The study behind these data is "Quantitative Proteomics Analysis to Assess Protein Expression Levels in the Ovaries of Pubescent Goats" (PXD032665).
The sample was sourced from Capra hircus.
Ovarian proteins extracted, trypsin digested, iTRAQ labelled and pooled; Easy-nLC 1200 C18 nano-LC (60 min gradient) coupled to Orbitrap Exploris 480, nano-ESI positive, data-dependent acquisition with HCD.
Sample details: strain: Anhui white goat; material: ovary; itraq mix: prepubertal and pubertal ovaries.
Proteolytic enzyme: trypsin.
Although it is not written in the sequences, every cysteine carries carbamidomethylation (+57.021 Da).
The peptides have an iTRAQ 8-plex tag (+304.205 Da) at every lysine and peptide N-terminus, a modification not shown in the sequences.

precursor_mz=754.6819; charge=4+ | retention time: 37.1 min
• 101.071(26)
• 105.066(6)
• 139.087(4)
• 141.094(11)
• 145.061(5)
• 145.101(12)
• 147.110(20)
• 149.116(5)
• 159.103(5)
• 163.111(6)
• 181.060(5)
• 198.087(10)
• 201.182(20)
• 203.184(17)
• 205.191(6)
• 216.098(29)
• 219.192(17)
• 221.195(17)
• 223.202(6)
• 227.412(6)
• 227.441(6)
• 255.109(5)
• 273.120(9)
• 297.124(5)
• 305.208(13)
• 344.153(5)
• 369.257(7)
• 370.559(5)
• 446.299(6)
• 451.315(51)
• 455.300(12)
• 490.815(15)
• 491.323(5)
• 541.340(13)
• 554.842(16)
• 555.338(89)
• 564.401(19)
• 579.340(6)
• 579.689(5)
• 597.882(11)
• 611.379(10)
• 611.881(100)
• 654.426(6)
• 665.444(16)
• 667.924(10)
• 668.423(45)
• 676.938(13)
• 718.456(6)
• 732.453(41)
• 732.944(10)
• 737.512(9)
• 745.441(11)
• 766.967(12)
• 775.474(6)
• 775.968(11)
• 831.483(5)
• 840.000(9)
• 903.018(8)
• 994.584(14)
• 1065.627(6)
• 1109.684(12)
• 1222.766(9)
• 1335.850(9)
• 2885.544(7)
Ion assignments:
101.071: Imm-Q
145.061: int(GS)
198.087: int(QS-H2O)
216.098: int(QS)
255.109: int(SQG-H2O)
273.120: int(SQG)
344.153: int(QSQ)
369.257: b1²⁺
446.299: b3-H2O²⁺
451.315: y1
455.300: b3²⁺
490.815: b4²⁺
555.338: b5²⁺
564.401: y2
611.881: b6²⁺
665.444: y3
668.423: b7²⁺
732.453: b8²⁺
737.512: b1
766.967: b9-H2O²⁺
775.968: b9²⁺
831.483: b10-NH3²⁺
840.000: b10²⁺
903.018: b12-H2O²⁺
994.584: y7
1065.627: y8
1109.684: b5
1222.766: b6
1335.850: b7
First choice: KTAAELLQSQGSQAGGSQTLK [99%]
PTMs: only the fixed ones
Formula: C108[13C]21H223N36[15N]3O42
Calculated mass: 3014.7128 Da
Mass error: -4.8 ppm
Intensity explained: 65%
Precursor neutral mass: 3014.698 Da